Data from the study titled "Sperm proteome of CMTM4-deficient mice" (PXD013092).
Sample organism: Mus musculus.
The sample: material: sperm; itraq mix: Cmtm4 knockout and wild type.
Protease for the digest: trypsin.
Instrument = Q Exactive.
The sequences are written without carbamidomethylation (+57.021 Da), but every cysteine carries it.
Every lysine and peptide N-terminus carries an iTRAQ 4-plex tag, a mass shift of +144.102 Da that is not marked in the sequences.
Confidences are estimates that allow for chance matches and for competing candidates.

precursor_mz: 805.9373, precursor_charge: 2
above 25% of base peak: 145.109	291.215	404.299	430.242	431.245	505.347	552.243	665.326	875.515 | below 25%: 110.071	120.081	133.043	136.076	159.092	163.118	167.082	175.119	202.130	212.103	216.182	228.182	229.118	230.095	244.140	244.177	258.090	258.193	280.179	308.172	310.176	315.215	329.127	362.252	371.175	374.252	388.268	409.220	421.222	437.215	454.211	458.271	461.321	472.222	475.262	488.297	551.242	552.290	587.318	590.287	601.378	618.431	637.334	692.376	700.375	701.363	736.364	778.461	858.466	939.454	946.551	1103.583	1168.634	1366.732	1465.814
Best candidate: YEDLAPCITLK
Probability correct: 99%
Mods: only the fixed ones; Elemental formula: C67[13C]6H119N15[15N]2O21S; Calculated monoisotopic mass: 1609.8629 Da; Matched intensity: 62%; Backbone bonds with an ion: 10 of 10; Organism: Mus musculus; Measured neutral mass: 1609.860 Da; Order not fixed by the main ion series: none
Identified fragments: y1 (291.215), y2 (404.299), y3 (505.347), y4 (618.431), y5 (778.461), y6 (875.515), y7 (946.551), b1 (308.172), b2 (437.215), b3 (552.243), b4 (665.326), b5 (736.364), a1 (280.179), a2 (409.220), a4 (637.334), internal DL (229.118), internal PC-CO (230.095), internal PC (258.090), internal APC (329.127), internal PCI (371.175), internal PCIT (472.222), immonium C(cam) (133.043), immonium Y (136.076), cleaved tag (145.109)